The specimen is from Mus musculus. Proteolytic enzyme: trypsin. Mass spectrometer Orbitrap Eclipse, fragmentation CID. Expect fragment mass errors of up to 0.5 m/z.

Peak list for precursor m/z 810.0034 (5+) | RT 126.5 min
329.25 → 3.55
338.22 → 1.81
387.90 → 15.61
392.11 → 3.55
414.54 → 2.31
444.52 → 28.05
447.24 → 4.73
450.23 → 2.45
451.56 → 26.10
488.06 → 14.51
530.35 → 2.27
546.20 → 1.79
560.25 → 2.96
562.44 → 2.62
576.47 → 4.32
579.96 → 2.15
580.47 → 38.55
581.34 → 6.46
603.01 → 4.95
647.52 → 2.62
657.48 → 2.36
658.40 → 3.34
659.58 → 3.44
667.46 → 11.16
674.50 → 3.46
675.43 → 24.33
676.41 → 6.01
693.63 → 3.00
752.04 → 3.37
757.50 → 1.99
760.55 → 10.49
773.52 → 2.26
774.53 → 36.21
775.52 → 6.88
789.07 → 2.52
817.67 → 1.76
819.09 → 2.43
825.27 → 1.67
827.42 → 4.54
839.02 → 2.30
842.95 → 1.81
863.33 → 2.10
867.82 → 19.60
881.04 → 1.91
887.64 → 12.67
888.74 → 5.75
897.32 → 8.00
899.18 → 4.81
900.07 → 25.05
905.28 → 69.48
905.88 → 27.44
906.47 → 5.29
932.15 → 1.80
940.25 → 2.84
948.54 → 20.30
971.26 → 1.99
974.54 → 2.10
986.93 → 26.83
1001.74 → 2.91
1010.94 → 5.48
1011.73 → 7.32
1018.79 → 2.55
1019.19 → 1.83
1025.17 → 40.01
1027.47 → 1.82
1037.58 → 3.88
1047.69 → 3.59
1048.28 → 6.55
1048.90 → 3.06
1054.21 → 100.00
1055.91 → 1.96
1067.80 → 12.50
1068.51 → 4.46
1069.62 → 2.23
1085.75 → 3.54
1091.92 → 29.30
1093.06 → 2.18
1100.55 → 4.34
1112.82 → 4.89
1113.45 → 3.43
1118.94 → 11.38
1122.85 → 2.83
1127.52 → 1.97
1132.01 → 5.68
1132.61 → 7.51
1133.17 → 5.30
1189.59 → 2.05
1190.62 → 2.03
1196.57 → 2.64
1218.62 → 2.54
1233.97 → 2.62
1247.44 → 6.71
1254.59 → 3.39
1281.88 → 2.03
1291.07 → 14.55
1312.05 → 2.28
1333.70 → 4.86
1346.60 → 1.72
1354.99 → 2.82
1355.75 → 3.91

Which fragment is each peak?
451.56 → y1 +K(+304.21)
580.47 → y2 +E
693.63 → y3 +L
760.55 → y10²⁺
897.32 → y12²⁺ +C(+57.02)I
905.28 → y20³⁺
948.54 → y21³⁺ +E
986.93 → y22³⁺ +D
1025.17 → y23³⁺ +D
1091.92 → y25³⁺ +IS
576.47 → b3 +(+304.21)-SPS
675.43 → b4 +V
774.53 → b5 +V
387.90 → b5²⁺
887.64 → b6 +I
444.52 → b6²⁺
488.06 → b7²⁺ +S
1333.70 → b10 +DDE
667.46 → b10²⁺
562.44 → y2-H2O
657.48 → b4-H2O
1054.21 → b17²⁺ or y24³⁺
581.34 → y2+i
676.41 → b4+i
775.52 → b5+i
888.74 → b6+i

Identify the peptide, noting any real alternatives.
(+304.21)-SPSVVISDDEPGYDLDLFC(+57.02)IPNHYAEDLEK(+304.21)
Confidence: confident, 99%